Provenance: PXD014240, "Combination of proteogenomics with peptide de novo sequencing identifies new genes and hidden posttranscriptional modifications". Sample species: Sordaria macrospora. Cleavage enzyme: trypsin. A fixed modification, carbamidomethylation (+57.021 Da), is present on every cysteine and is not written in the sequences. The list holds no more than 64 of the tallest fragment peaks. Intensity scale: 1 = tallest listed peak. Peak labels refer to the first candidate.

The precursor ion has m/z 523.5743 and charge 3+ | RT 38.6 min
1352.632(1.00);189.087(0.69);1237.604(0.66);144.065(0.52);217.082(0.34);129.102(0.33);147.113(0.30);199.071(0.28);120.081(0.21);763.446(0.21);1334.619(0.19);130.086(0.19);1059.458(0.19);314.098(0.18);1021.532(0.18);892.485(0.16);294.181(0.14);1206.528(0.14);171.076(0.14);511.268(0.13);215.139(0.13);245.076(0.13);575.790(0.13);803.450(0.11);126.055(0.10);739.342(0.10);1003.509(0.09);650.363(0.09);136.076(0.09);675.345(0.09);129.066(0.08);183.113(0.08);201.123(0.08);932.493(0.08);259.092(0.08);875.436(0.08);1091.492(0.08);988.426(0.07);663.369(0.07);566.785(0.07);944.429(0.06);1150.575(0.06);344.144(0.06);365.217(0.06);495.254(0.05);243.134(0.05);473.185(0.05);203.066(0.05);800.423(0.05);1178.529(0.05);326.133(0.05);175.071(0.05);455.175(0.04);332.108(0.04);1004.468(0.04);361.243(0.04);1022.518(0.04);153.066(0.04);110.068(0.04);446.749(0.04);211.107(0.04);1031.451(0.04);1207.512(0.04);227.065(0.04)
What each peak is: immonium F 120.081; y1-H2O 129.102; y1-NH3 130.086; y1 147.113; DS-CO internal 175.071; y3++ 183.113; a2 189.087; b2-H2O 199.071; DS internal 203.066; EI-CO internal 215.139; b2 217.082; EI internal 243.134; EE internal 259.092; y2 294.181; b3-H2O 314.098; b3 332.108; y3 365.217; y7++ 446.749; y8++ 511.268; y9-H2O++ 566.785; y9++ 575.790; y5 650.363; y6 763.446; y7 892.485; y8 1021.532; y9 1150.575; y10 1237.604; y11-H2O 1334.619; y11 1352.632
Plausible peptides:
#1 DTDSEEEIREAFK (prob. 99%)
Modified residues: none | Monoisotopic mass: 1567.7002 Da | Bonds covered: 10 of 12 | Observed mass: 1567.701 Da | Order not shown by the fragments: D1-T2, R9-E10